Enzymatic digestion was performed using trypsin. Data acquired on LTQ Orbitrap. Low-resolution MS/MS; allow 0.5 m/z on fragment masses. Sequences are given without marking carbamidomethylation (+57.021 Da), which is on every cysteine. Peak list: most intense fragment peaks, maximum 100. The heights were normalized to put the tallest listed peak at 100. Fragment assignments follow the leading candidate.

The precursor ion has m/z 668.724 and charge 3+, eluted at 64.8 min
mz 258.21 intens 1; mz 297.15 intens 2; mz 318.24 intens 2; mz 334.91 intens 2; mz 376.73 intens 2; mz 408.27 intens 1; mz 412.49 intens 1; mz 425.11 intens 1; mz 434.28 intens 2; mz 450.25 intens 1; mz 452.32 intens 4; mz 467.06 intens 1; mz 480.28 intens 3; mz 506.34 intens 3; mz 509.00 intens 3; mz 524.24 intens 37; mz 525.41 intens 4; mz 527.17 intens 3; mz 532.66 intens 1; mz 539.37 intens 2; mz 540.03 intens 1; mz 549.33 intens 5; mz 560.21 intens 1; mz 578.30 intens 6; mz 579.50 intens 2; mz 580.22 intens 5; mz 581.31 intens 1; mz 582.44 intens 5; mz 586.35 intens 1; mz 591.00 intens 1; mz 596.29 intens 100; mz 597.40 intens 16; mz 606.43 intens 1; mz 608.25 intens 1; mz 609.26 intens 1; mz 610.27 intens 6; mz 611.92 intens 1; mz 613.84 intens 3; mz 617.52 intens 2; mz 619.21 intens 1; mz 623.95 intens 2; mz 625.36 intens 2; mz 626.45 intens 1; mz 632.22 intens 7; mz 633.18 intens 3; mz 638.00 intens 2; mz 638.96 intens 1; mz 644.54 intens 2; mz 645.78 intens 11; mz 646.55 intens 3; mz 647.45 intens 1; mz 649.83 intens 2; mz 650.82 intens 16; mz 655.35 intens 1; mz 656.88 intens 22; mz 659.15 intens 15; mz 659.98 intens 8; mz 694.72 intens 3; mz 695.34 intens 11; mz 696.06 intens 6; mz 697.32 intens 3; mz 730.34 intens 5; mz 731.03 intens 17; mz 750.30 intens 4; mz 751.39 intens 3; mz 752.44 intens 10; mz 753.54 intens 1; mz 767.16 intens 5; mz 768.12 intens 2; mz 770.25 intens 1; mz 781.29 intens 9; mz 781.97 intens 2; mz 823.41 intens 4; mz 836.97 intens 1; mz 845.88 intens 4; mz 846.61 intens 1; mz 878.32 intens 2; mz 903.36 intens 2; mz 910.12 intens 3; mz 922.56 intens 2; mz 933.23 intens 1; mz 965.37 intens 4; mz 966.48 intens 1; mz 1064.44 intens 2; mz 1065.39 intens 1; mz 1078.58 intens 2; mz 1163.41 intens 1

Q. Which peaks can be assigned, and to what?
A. 752.44: y7, 823.41: y8, 922.56: y9, 645.78: y13++, 695.34: y14++, 731.03: y15++, 781.29: y16++, 910.12: y18++, 527.17: b5-NH3, 697.32: b7-NH3, 582.44: b12-H2O++, 753.54: y7 M+1

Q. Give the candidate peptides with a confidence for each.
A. QGQETAVAPSLVAPALSK(+6)PK(+6)
Assignment confidence: 0.99

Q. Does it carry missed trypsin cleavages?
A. Count: 0.